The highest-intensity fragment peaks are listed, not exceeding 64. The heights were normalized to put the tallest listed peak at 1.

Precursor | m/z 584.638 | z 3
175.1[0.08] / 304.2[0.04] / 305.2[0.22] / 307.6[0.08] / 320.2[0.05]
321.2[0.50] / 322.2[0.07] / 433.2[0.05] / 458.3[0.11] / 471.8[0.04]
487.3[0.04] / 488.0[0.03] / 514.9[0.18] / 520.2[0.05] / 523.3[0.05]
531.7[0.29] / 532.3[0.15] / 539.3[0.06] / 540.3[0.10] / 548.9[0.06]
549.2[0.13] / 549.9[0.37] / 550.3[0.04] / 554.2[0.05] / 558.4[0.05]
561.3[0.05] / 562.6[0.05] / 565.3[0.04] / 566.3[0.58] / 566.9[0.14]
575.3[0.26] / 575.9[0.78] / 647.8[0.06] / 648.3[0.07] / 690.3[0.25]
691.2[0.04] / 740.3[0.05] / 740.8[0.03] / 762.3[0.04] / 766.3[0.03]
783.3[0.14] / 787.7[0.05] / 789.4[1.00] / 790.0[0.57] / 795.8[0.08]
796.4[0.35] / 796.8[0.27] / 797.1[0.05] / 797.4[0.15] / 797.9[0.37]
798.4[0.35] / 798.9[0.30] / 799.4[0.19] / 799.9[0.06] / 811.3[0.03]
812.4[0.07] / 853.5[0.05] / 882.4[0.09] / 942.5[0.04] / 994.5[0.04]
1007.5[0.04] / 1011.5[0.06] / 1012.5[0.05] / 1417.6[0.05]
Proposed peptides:
  [+304.2071]-QQEYVGERPADR (prob. 99%)
Modified residues: a TMTpro tag on the N-terminus | Elemental formula: C68[13C]7H119N21[15N]2O25 | Explained intensity: 23% | Taxon: Streptomyces formicae | Order not fixed by the main ion series: V5-E7, P9-D11
What each peak is: 175.1 = y1, 307.6 = y5++, 433.2 = b1, 458.3 = y4, 531.7 = y9++, 561.3 = b2, 647.8 = b8++, 690.3 = b3, 691.2 = b3 iso1, 783.3 = y7-NH3, 789.4 = b11++, 853.5 = b4, 882.4 = y8-NH3

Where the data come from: Sample source (organism): Streptomyces formicae. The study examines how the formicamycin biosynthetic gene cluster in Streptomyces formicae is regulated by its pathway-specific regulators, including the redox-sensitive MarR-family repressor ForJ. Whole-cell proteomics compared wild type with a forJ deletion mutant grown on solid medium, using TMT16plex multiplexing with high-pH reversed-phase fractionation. Experimental condition: material: whole-cell biomass; medium: SFM agar; time: 5 days growth. Digest: trypsin. How were the spectra acquired? On Orbitrap Eclipse, using CID. Fragment tolerance: 0.5 m/z.